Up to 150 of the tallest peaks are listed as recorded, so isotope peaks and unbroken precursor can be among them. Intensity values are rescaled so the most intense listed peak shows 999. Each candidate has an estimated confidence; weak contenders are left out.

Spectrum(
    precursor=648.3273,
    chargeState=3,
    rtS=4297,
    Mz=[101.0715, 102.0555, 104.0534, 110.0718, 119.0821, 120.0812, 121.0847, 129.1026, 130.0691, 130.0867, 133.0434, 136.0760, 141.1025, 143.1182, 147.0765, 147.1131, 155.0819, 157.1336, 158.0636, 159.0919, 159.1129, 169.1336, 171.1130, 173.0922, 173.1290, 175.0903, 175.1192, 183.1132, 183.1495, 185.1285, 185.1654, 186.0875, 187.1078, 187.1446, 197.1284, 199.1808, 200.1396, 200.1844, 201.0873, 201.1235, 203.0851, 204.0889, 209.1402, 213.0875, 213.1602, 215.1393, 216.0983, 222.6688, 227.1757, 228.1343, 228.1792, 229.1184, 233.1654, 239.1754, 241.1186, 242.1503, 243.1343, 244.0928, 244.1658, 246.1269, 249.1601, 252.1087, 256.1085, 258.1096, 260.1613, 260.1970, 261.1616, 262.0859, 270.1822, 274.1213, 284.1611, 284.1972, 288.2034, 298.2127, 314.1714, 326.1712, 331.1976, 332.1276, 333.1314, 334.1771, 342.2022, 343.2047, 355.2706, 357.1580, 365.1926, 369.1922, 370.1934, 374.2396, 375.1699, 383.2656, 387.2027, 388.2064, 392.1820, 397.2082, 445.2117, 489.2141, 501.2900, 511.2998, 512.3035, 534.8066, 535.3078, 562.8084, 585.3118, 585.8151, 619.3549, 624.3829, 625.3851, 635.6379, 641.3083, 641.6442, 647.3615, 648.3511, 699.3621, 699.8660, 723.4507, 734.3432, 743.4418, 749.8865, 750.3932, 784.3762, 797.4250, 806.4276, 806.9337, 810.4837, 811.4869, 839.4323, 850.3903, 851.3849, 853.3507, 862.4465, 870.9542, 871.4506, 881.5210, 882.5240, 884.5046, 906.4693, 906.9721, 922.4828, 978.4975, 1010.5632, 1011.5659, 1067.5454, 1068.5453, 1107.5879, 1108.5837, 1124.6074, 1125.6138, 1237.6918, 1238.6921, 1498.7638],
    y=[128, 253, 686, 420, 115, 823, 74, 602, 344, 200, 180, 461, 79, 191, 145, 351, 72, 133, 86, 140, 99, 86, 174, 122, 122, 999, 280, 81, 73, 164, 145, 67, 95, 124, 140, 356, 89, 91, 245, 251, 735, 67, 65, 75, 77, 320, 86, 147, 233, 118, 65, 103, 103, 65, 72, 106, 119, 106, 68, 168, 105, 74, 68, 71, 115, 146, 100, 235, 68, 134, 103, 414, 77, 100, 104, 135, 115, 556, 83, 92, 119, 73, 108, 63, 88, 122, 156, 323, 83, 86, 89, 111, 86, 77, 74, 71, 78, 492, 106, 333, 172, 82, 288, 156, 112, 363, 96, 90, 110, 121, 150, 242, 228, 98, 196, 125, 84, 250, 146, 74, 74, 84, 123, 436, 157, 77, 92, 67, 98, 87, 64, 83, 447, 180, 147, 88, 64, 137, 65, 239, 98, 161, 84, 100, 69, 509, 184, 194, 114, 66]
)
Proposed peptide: MAELTC[Carbamidomethyl]LNEASVLHNLK
Match probability: 99%
Modified residues: carbamidomethylation on C6 | Calculated monoisotopic mass: 1941.9652 Da | Mass error: -2.6 ppm | Bonds covered: 16 of 16 | Stretches of unproven order: none
Peak annotations: 102.0555 [Imm-E]; 104.0534 [Imm-M]; 110.0718 [Imm-H]; 129.1026 [y1-H2O]; 130.0867 [y1-NH3]; 133.0434 [Imm-C(cam)]; 147.1131 [y1]; 159.1129 [internal SV-CO]; 173.0922 [internal AE-CO]; 175.0903 [a2]; 185.1654 [internal VL-CO]; 187.1078 [internal SV]; 187.1446 [internal LT-CO]; 197.1284 [internal LT-H2O]; 200.1396 [internal LN-CO]; 201.0873 [internal AE]; 203.0851 [b2]; 204.0889 [b2 13C]; 213.1602 [internal VL]; 215.1393 [internal LT]; 216.0983 [internal NE-CO]; 228.1343 [internal LN]; 243.1343 [internal EL]; 244.0928 [internal NE]; 246.1269 [internal C[Carbamidomethyl]L-CO]; 252.1087 [internal HN]; 260.1970 [y2]; 262.0859 [internal TC[Carbamidomethyl]]; 274.1213 [internal C[Carbamidomethyl]L]; 314.1714 [internal AEL]; 332.1276 [b3]; 333.1314 [b3 13C]; 357.1580 [internal LTC[Carbamidomethyl]-H2O]; 365.1926 [internal LHN]; 374.2396 [y3]; 375.1699 [internal LTC[Carbamidomethyl]]; 445.2117 [b4]; 489.2141 [internal TC[Carbamidomethyl]LN]; 511.2998 [y4]; 512.3035 [y4 13C]; 562.8084 [y10^2+]; 619.3549 [y11^2+]; 624.3829 [y5]; 625.3851 [y5 13C]; 699.3621 [y12^2+]; 699.8660 [y12^2+ 13C]; 723.4507 [y6]; 749.8865 [y13^2+]; 750.3932 [y13^2+ 13C]; 797.4250 [y14-H2O^2+]; 806.4276 [y14^2+]; 806.9337 [y14^2+ 13C]; 810.4837 [y7]; 811.4869 [y7 13C]; 862.4465 [y15-NH3^2+]; 870.9542 [y15^2+]; 871.4506 [y15^2+ 13C]; 881.5210 [y8]; 882.5240 [y8 13C]; 906.4693 [y16^2+]; 906.9721 [y16^2+ 13C]; 1010.5632 [y9]; 1011.5659 [y9 13C]; 1107.5879 [y10-NH3]; 1108.5837 [y10-NH3 13C]; 1124.6074 [y10]; 1125.6138 [y10 13C]; 1237.6918 [y11]; 1238.6921 [y11 13C]; 1498.7638 [y13]

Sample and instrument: The biological source of the sample is Homo sapiens. Sample conditions: material: kidney tissue; method: LC-MS/MS, Q Exactive HF. Acquired with HCD fragmentation.